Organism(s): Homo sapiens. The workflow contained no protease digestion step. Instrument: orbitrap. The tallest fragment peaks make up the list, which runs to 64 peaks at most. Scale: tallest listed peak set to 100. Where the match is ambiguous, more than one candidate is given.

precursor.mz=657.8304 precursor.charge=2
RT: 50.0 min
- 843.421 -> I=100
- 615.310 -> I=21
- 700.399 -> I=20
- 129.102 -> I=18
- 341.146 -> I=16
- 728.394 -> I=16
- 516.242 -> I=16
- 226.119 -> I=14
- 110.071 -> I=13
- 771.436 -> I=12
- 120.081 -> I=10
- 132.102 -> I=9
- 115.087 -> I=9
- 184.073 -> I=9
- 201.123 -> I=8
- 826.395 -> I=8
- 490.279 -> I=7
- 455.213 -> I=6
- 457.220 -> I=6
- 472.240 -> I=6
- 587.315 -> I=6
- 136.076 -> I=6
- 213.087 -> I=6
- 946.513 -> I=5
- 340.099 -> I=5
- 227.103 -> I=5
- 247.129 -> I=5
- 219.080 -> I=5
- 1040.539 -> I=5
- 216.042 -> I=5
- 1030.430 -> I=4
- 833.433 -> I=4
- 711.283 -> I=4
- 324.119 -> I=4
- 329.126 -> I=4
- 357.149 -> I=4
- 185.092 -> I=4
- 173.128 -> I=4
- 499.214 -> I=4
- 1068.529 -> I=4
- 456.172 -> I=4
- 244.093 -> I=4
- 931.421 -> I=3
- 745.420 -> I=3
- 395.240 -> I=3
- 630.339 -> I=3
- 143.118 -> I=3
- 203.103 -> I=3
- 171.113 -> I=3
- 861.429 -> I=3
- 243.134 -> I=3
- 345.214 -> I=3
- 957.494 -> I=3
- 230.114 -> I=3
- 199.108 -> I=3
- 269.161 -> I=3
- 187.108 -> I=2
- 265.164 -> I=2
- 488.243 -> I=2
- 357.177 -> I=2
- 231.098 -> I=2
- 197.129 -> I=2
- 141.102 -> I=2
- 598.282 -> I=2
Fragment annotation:
ion	m/z
y1 +L	132.102
y2 +D	247.129
y4 +PQ	472.240
b4	516.242
b5 +V	615.310
b6 +I	728.394
b7 +D	843.421
b9 +PQ	1068.529
y3-H2O	357.177
y4-NH3	455.213
b4-NH3	499.214
b5-NH3	598.282
b7-NH3	826.395
a4	488.243
a5	587.315
a6	700.399
a9	1040.539
internal DP-CO	185.092
internal ET-CO	203.103
internal DP	213.087
internal PQ	226.119
internal ET	231.098
internal QD	244.093
internal DPQ	341.146
internal DPQD	456.172
Peptide: RETEVIDPQDL (prob. 0.99)
Elemental formula: C55H91N15O22
Theoretical neutral mass: 1313.6463 Da
Precursor error: -0.0 ppm
Source protein: Syndecan-4 (SDC4, P31431)
Residues: 22-32
Observed mass: 1313.646 Da
Residues the ladder does not order: R1-E4, P8-Q9